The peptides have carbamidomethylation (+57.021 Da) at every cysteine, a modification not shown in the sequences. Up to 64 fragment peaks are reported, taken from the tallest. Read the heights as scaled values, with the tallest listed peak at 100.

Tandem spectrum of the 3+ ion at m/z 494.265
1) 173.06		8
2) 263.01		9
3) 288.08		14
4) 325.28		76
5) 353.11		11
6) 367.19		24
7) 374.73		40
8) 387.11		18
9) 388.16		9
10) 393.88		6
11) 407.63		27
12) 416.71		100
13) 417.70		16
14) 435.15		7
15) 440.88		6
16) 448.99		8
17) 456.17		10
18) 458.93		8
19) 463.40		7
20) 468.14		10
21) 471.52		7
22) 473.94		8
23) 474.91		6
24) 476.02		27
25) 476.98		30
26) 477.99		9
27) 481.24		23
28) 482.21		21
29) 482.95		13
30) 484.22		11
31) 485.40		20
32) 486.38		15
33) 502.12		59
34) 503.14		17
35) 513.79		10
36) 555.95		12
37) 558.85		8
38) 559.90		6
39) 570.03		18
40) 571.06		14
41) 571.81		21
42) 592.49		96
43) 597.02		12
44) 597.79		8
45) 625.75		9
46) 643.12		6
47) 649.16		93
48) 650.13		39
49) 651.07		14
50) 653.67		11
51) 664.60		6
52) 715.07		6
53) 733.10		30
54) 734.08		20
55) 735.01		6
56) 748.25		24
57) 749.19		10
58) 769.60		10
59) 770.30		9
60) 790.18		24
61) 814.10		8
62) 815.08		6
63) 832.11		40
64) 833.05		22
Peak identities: y2 288.08, y5 2+ 325.28, b6 2+ 367.19, y6 2+ 374.73, y3 387.11, b7-H2O 2+ 407.63, b7 2+ 416.71, y7 2+ 456.17, b8-H2O 2+ 481.24, y4 502.12, y4 isotope 503.14, y9 2+ 555.95, b5 570.03, b10 2+ 597.02, y5 649.16, y5 isotope 650.13, b11 2+ 653.67, b6-H2O 715.07, b6 733.10, y6 748.25, y6 isotope 749.19, b7 832.11, b7 isotope 833.05
Call: EQIQAYVFDVIR (prob. 99%)
Molecular formula: C68H105N17O20 | Theoretical neutral mass: 1479.7722 Da | Backbone bonds with an ion: 8 of 11

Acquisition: Cleaved with trypsin. Fragmentation was done with CID. Fragment masses are of low resolution, good to about 0.5 m/z.